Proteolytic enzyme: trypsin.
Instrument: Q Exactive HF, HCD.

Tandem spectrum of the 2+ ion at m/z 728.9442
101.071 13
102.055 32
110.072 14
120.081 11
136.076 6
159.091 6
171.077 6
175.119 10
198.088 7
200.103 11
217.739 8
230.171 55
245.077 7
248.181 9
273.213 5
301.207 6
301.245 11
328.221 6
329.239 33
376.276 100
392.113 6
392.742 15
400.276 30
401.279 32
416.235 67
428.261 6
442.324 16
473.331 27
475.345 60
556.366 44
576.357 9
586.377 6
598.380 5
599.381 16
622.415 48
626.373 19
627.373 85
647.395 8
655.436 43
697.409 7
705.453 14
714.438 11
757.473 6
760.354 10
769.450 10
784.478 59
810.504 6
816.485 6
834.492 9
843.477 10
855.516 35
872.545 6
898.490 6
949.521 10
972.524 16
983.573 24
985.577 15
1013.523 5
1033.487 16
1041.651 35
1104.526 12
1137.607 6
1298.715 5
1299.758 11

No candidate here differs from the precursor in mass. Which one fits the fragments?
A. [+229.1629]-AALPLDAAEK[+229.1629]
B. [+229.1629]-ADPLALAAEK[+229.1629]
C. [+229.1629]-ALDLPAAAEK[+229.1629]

The answer is B.

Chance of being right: 99%
Matched peaks:
102.06 → imm(E)
230.17 → whole tag
273.21 → a1
301.21 → b1
376.28 → y1
416.24 → b2
576.36 → y3
598.38 → a4
626.37 → b4
647.40 → y4
697.41 → b5
1041.65 → y8